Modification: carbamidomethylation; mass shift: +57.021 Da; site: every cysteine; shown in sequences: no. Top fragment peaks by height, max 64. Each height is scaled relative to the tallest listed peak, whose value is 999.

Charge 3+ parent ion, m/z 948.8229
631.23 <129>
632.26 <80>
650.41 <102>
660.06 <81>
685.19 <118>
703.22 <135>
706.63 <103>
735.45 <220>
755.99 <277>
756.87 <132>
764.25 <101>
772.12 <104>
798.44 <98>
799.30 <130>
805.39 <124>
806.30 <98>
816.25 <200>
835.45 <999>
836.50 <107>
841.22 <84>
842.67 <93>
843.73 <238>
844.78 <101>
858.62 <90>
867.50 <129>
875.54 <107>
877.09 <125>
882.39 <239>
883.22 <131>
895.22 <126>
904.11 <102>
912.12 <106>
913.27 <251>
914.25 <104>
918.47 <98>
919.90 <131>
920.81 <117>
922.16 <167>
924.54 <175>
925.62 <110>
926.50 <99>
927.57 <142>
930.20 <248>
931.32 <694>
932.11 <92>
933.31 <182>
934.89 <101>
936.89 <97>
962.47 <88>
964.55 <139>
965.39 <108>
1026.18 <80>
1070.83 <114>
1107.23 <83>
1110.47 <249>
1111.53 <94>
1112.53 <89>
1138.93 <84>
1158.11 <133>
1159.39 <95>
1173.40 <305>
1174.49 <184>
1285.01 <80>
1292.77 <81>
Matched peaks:
  631.23 y(6)
  962.47 y(9)
  964.55 y(18)(2+)
  1070.83 y(20)(2+)
  1173.40 y(11)
  1174.49 y(11)+i
  1292.77 b(24)(2+)
Top candidate: SLN(deam)DHHVLLEGTLLKPNMVTPGSENK (0.65)
Precursor neutral mass: 2843.447 Da

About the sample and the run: Enzymatic digestion was performed using trypsin. The fragmentation method was CID. MS2 resolution: low (0.5 m/z tolerance).